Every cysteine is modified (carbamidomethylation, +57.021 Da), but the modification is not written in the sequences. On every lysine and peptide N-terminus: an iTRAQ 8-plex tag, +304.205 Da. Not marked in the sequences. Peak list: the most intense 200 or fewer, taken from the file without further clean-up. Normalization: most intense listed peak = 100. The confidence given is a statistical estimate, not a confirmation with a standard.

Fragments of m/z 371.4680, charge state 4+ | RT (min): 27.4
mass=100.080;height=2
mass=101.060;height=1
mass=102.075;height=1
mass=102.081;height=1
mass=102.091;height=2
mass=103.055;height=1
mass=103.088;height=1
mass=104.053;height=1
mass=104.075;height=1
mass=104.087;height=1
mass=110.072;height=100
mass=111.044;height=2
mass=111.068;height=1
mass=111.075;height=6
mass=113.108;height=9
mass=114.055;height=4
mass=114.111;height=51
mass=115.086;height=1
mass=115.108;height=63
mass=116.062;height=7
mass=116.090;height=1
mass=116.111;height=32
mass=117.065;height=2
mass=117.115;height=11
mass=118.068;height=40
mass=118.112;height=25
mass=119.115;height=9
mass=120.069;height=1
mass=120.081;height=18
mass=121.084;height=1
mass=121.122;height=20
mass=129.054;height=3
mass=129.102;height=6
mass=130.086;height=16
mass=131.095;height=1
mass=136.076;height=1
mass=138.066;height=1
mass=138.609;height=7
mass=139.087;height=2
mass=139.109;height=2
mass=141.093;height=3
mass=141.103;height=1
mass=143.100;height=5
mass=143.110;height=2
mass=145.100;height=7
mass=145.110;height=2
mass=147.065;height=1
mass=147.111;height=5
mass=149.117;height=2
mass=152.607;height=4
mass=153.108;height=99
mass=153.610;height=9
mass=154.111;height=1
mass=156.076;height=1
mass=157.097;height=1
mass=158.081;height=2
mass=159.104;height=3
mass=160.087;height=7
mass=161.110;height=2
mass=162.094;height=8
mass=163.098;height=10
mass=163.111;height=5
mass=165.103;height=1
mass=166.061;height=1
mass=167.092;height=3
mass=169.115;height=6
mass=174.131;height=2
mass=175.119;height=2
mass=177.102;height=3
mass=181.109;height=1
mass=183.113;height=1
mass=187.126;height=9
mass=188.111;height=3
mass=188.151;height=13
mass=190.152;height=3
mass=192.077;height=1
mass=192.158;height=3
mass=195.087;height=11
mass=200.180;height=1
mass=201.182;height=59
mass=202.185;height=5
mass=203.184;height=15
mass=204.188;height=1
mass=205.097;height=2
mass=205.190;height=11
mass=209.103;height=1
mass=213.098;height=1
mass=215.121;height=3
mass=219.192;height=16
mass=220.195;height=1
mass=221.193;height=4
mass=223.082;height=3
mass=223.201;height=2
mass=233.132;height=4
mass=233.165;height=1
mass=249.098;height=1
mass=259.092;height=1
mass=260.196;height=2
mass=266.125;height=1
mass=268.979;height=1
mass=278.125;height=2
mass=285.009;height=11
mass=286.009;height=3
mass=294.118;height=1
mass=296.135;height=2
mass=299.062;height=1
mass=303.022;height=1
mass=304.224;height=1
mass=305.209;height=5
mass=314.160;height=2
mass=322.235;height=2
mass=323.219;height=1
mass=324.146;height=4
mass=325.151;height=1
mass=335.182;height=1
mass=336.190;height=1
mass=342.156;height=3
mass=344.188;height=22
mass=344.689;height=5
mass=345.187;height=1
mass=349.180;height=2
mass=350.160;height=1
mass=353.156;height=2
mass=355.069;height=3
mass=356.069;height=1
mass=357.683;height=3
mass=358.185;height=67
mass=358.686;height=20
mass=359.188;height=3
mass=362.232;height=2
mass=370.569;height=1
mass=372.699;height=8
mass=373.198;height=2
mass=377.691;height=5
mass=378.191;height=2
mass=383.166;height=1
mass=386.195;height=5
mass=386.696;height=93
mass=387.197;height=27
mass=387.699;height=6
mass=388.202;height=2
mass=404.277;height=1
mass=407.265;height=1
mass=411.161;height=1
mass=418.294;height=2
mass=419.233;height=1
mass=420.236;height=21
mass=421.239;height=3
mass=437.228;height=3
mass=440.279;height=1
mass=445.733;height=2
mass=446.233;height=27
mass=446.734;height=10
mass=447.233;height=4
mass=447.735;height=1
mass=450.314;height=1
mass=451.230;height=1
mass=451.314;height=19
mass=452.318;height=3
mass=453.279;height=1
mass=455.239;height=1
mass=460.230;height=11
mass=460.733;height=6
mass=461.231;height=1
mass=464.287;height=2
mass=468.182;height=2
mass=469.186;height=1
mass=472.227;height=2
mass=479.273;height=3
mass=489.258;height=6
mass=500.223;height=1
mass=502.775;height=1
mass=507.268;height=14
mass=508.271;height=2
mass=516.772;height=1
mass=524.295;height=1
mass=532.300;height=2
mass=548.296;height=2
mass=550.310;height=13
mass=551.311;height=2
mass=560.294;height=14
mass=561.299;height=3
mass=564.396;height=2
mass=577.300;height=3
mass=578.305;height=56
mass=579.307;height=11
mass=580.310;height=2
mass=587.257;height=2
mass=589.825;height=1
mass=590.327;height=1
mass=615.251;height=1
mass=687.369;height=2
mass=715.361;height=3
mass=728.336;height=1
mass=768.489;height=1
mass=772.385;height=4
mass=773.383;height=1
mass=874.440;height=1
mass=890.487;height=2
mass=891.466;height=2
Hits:
- DSAHGFLK	very strong
Modified residues: only the fixed ones | Chemical formula: C53[13C]14H107N17[15N]2O18 | Calculated mass: 1481.8452 Da | Precursor mass error: -1.5 ppm | Share of listed intensity explained: 55% | Organism: Homo sapiens
Ions assigned: 110.072 = H immonium, 111.075 = H immonium 13C, 113.108 = tag reporter, 114.111 = tag reporter, 115.108 = tag reporter, 116.111 = tag reporter, 117.115 = tag reporter, 118.112 = tag reporter, 119.115 = tag reporter, 121.122 = tag reporter, 167.092 = internal HG-CO, 177.102 = internal GF-CO, 181.109 = internal AH-CO, 195.087 = internal HG, 205.097 = internal GF, 209.103 = internal AH, 266.125 = internal AHG, 278.125 = internal SAH-H2O, 296.135 = internal SAH, 305.209 = whole tag, 342.156 = internal HGF, 349.180 = b4-H2O++, 353.156 = internal SAHG, 358.185 = b4++, 358.686 = b4++ 13C, 359.188 = b4++ 13C2, 377.691 = b5-H2O++, 378.191 = b5-H2O++ 13C, 386.696 = b5++, 387.197 = b5++ 13C, 387.699 = b5++ 13C2, 388.202 = b5++ 13C3, 420.236 = b1+, 421.239 = b1+ 13C, 451.230 = b6-H2O++, 451.314 = y1+, 452.318 = y1+ 13C, 453.279 = y5++, 455.239 = internal HGFL, 460.230 = b6++, 460.733 = b6++ 13C, 461.231 = b6++ 13C2, 479.273 = a2+, 489.258 = b2-H2O+, 507.268 = b2+, 508.271 = b2+ 13C, 516.772 = b7++, 550.310 = a3+, 551.311 = a3+ 13C, 560.294 = b3-H2O+, 561.299 = b3-H2O+ 13C, 564.396 = y2+, 578.305 = b3+, 579.307 = b3+ 13C, 580.310 = b3+ 13C2, 687.369 = a4+, 715.361 = b4+, 768.489 = y4+, 772.385 = b5+, 773.383 = b5+ 13C

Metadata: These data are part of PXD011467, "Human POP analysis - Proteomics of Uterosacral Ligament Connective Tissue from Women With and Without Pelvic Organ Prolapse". The sample analysed here came from Homo sapiens. Sample conditions: material: uterosacral ligament connective tissue. enzyme=trypsin. Measured on Q Exactive.